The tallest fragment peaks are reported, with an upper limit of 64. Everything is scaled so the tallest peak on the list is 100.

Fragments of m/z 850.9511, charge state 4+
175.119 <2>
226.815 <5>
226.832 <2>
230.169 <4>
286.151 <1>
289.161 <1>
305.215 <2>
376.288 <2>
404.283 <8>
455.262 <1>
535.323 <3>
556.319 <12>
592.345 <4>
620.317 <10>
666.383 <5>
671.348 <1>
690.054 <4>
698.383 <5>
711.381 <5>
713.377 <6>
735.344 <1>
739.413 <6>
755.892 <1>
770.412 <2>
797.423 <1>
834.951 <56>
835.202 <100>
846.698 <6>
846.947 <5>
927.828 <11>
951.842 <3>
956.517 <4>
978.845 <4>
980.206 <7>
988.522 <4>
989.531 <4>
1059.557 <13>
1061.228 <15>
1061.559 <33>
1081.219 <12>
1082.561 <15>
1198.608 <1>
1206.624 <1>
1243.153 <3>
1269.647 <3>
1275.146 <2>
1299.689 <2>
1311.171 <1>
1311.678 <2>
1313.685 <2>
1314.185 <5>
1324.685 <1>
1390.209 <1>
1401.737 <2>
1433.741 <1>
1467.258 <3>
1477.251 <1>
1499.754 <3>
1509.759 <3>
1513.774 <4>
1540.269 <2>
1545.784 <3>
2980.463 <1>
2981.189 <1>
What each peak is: 175.119 y1; 289.161 y2; 305.215 tag ion; 376.288 a1; 404.283 b1; 535.323 b2; 556.319 y5-CH4SO; 592.345 b3; 620.317 y5; 666.383 y9-CH4SO++; 671.348 y6-CH4SO; 698.383 y9++; 711.381 y16+++; 713.377 b11++; 735.344 y6; 739.413 b4; 755.892 y10++; 770.412 y7-CH4SO; 797.423 b13++; 834.951 parent-CH4SO++++; 835.202 parent-CH4SO++++ isotope; 846.698 parent-NH3++++; 846.947 y12-H2O++; 927.828 b21+++; 988.522 y15++; 1243.153 y21-CH4SO++; 1269.647 b10; 1275.146 y21++; 1401.737 y24-CH4SO++; 1433.741 y24++; 2980.463 y25-NH3
ID: [TMTpro]-VMGFIGGTSDRPAPISDK[TMTpro]EVDAIM[Oxidation]NR - secure, 99%
Modified residues: a TMTpro tag on the N-terminus, a TMTpro tag on K18 and oxidation on M24 | Molecular formula: C134[13C]14H244N36[15N]4O46S2 | Theoretical neutral mass: 3399.7776 Da | Explained intensity: 62% | Bond coverage: 14 of 25 | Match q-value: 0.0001 | Measured neutral mass: 3399.775 Da | Order taken from the database: G6-D10, P12-A13, P14-S16, K18-V20, A22-M24

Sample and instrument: Proteolysis was carried out with trypsin. Instrument used: Orbitrap Fusion Lumos.